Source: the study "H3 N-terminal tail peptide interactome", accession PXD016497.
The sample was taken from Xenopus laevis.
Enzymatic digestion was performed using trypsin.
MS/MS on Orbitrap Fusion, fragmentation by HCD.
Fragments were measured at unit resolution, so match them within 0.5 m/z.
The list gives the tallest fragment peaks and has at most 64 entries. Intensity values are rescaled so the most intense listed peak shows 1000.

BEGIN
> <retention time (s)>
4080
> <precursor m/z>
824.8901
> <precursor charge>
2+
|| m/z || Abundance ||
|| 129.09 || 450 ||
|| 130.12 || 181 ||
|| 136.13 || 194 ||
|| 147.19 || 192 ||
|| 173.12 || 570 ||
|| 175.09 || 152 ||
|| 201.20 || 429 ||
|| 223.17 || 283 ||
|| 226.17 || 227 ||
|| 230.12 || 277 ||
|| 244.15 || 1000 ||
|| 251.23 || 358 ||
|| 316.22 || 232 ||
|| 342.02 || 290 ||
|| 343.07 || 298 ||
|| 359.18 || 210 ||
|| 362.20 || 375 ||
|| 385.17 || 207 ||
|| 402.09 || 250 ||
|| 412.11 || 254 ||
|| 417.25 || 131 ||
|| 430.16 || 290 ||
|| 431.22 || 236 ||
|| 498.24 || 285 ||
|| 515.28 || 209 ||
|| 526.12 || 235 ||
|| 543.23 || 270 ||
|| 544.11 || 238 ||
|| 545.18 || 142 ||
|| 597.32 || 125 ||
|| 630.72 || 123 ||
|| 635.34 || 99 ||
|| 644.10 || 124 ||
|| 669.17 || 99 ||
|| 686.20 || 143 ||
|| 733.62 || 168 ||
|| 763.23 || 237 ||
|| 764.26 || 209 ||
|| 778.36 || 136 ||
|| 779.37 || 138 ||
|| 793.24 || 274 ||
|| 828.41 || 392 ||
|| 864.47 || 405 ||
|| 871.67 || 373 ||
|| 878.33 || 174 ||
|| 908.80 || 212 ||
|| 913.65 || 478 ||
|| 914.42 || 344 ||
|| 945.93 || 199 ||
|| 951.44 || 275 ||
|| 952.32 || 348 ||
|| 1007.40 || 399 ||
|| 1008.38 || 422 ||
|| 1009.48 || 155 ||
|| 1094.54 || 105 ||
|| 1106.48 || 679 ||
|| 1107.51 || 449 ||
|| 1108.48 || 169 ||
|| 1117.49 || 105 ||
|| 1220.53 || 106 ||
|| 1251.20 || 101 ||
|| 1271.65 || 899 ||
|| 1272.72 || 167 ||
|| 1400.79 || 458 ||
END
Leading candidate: SLDNIVEDSMSVDPK
Confidence: 99%
Calculated mass: 1647.7662 Da
Precursor mass error: -0.3 ppm
Matched intensity: 37%
Backbone bonds with an ion: 10 of 14
Source protein: Vigilin (hdlbp.L, A0A1L8GAR0)
Protein positions: 795-809
Observed mass: 1647.766 Da
Residues whose order the peaks leave open: S1-L2, S9-V12
Annotated peaks: 147.19 [y1] | 244.15 [y2] | 359.18 [y3] | 763.23 [y7] | 878.33 [y8] | 1007.40 [y9] | 1106.48 [y10] | 201.20 [b2] | 316.22 [b3] | 430.16 [b4] | 543.23 [b5] | 129.09 [y1-H2O] | 226.17 [y2-H2O] | 412.11 [b4-H2O] | 173.12 [a2] | 402.09 [a4] | 515.28 [a5] | 1107.51 [y10 13C]